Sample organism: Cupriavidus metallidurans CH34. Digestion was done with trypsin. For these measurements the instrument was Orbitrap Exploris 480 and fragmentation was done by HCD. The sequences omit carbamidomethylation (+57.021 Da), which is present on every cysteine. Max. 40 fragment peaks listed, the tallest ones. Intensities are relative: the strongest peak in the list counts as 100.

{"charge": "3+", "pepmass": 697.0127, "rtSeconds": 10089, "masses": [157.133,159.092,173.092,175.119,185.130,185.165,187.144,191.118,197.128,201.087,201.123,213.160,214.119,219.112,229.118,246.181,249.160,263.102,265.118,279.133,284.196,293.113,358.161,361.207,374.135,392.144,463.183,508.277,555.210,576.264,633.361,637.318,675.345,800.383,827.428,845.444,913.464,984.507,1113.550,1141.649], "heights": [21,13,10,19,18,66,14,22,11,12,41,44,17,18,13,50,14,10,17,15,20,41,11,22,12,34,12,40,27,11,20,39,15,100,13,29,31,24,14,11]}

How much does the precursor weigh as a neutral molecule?
The m/z less the proton mass (1.00728), all multiplied by 3, is 2088.016 Da.

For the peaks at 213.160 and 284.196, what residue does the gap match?
Here the gap is 71.036, a match for alanine (A) with its residue mass of 71.037.

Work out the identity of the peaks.
246.181 [y2 +VK]; 361.207 [y3 +D]; 508.277 [y4 +F]; 637.318 [y5 +E]; 800.383 [y6 +Y]; 913.464 [y7 +I]; 984.507 [y8 +A]; 1113.550 [y9 +E]; 213.160 [b2 +VL]; 284.196 [b3 +A]; 675.345 [b6 +FED]; 845.444 [b8 +LG]; 827.428 [b8-H2O]; 185.165 [a2]; 157.133 [internal-LA-CO]; 173.092 [internal-EA-CO]; 185.130 [internal-LA]; 191.118 [internal-AF-CO]; 201.087 [internal-EA]; 201.123 [internal-DL-CO]; 219.112 [internal-AF]; 229.118 [internal-DL]; 263.102 [internal-FD]; 265.118 [internal-YE-CO]; 293.113 [internal-YE]; 358.161 [internal-EDL]; 374.135 [internal-FED-H2O]; 392.144 [internal-FED]; 463.183 [internal-AFED]; 555.210 [internal-YEFD]

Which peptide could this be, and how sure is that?
1) VLAFEDLGMEAIYEFDVK (firm, 99%)

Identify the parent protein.
Fumarate hydratase class I (fumA, Q1LL24), residues 469 to 486.